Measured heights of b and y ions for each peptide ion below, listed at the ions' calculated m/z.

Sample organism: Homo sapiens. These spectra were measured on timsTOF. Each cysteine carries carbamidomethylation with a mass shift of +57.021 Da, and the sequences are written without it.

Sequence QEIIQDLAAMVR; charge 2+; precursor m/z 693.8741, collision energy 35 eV
371.193 100 b(3)
405.228 62 y(3)
476.265 77 y(4)
547.302 41 y(5)
660.386 38 y(6)
903.472 45 y(8)
1016.556 47 y(9)
1129.640 33 y(10)

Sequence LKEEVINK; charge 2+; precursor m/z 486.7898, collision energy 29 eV
261.156 79 y(2)
371.229 67 b(3)
374.240 6 y(3)
473.308 35 y(4)
500.271 54 b(4)
599.340 37 b(5)
602.351 73 y(5)
712.424 55 b(6)
731.393 100 y(6)
826.467 27 b(7)
859.488 25 y(7)

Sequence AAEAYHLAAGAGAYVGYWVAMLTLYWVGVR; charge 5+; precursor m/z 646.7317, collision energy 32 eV
542.265 80 b(12)²⁺
654.860 100 y(11)²⁺
704.394 98 y(12)²⁺
797.434 35 y(13)²⁺
878.966 46 y(14)²⁺
907.477 38 y(15)²⁺
1362.710 66 y(25)²⁺